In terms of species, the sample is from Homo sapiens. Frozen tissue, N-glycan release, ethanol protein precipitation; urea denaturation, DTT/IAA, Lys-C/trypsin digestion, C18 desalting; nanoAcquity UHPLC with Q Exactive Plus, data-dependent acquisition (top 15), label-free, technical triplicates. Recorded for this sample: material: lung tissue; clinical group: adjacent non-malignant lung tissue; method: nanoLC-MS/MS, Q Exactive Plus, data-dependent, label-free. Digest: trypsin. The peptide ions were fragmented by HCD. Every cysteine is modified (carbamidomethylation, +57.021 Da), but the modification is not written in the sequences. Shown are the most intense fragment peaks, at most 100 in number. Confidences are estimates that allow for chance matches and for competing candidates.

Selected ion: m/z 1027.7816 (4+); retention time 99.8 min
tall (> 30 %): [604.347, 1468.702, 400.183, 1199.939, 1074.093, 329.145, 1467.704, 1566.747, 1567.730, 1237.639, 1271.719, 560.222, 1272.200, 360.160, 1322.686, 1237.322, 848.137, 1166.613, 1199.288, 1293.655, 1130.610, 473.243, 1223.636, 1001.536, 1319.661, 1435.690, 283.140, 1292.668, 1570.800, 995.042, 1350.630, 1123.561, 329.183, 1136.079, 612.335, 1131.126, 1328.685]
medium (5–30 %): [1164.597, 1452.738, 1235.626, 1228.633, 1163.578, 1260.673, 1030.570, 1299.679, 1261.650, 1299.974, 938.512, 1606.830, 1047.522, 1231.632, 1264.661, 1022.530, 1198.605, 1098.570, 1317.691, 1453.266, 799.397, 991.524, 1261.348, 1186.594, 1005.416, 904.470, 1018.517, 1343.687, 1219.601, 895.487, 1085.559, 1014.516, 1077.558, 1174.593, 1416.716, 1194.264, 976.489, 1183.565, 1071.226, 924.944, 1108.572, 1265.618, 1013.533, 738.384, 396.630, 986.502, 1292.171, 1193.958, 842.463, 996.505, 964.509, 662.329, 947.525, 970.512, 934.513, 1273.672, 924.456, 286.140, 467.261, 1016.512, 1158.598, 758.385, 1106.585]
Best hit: (carb)-VADALTNAVAHVDDMPNALSALSDLHAHKLRVDPVNFK - highly likely
Modifications: carbamylation on the N-terminus
Chemical formula: C179H287N53O56S
Precursor mass error: +0.3 ppm
Intensity explained: 32%
Backbone bonds with an ion: 14 of 37
Precursor neutral mass: 4107.097 Da
Matched peaks: {"283.14": "internal PNA", "329.15": "b3+", "329.18": "internal LTN", "400.18": "b4+", "604.35": "y5+", "799.40": "b8+", "848.14": "y23+++", "924.94": "b18++", "938.51": "y16++", "995.04": "y17++", "1001.54": "y27+++", "1030.57": "y18++", "1074.09": "y19++", "1199.29": "y33+++", "1260.67": "y35+++", "1265.62": "b25-H2O++", "1271.72": "y23++", "1322.69": "y37+++", "1328.69": "y24-NH3++", "1435.69": "b14+", "1566.75": "b15+"}